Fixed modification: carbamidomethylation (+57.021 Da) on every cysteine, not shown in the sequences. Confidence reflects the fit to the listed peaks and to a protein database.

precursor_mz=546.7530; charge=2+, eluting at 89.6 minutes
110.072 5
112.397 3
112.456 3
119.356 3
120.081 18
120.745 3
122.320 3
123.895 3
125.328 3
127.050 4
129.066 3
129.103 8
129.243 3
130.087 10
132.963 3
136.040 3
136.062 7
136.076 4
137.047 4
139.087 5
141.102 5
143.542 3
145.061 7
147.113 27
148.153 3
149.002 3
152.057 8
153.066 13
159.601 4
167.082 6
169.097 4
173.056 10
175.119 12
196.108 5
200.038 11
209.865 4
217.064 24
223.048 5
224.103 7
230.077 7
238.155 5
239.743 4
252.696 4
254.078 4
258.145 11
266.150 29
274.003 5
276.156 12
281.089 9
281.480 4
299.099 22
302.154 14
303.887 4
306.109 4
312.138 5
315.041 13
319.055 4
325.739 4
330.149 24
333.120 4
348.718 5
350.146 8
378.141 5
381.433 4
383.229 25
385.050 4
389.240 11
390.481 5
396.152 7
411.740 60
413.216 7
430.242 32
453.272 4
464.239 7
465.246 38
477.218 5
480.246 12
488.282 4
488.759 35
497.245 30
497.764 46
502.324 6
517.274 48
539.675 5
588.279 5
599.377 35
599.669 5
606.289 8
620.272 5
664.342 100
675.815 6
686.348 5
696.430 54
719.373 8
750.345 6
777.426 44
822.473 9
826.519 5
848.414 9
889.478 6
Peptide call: DGGS[Phospho]PPLLEK, probability 99%
Mods: phosphorylation on S4
Chemical formula: C44H74N11O19P
Error: +1.3 ppm
Matched intensity: 34%
Bond coverage: 8 of 9
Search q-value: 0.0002
Protein match: BCL-6 corepressor (Bcor, Q8CGN4)
Position in protein: 420-429
Protein's organism: Mus musculus
Precursor neutral mass: 1091.491 Da
Peak identities:
ion	m/z
y1-H2O	129.10
y1-NH3	130.09
a2	145.06
y1	147.11
b2	173.06
b3	230.08
y2-H2O	258.15
y2	276.16
b4-H3PO4	299.10
y6²⁺	348.72
y7-H3PO4²⁺	383.23
y3	389.24
b5-H3PO4	396.15
y8-H3PO4²⁺	411.74
int(PLLE)	453.27
parent-H3PO4²⁺	497.76
y4	502.32
y5	599.38
b7-H3PO4	606.29
y6	696.43
b8-H3PO4	719.37
y8-H3PO4	822.47
b9-H3PO4	848.41

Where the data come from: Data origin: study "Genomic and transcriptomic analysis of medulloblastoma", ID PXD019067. The analysed material came from Mus musculus. Recorded for this sample: material: cerebellar neural progenitor cells (primary culture); extract: phosphopeptides. The peptides result from digestion with trypsin. Instrument of acquisition: LTQ Orbitrap Elite.